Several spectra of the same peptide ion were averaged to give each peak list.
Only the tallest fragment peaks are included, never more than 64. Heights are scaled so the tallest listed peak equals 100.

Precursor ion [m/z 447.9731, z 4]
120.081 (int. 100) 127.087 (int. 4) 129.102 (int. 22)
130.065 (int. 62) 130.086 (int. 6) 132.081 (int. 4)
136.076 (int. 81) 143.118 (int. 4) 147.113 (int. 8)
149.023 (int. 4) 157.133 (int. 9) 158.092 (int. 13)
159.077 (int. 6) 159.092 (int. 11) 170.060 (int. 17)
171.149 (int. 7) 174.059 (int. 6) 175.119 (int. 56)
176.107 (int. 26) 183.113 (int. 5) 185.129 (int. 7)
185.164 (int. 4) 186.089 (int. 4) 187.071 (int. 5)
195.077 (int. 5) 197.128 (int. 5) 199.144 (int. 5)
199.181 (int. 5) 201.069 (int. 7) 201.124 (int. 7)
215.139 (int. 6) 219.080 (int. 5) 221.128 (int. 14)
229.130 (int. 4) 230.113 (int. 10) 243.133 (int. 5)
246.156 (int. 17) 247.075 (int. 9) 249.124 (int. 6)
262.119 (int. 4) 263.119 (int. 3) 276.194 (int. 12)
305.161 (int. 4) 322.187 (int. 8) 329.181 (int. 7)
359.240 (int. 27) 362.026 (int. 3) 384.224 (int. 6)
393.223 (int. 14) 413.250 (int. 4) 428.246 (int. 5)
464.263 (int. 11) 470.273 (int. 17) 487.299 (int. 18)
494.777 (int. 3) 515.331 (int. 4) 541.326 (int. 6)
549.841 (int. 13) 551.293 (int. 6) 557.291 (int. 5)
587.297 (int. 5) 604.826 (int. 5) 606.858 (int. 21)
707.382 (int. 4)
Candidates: {"FTEGAFKDWGYQLAR": "high, 90%"}
Modified residues: none
Molecular formula: C84H117N21O23
Bonds covered: 6 of 14
Residues the ladder does not order: F1-T2, E3-W9, G10-Y11
Assigned peaks:
| m/z | ion |
|---|---|
| 120.081 | imm. F |
| 136.076 | imm. Y |
| 175.119 | y1 |
| 359.240 | y3 |
| 487.299 | y4 |
| 246.156 | y2 |
| 470.273 | y4-NH3 |
| 221.128 | a2 |
| 158.092 | y1-NH3 |
| 159.092 | imm. W |
| 157.133 | internal-LA-CO |
| 185.129 | internal-LA |
| 249.124 | b2 |
| 159.077 | internal-EG-CO |
| 187.071 | internal-EG |
| 229.130 | y2-NH3 |
| 707.382 | y6 |

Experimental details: The sample material stems from Escherichia coli. Precursor fragmentation: HCD.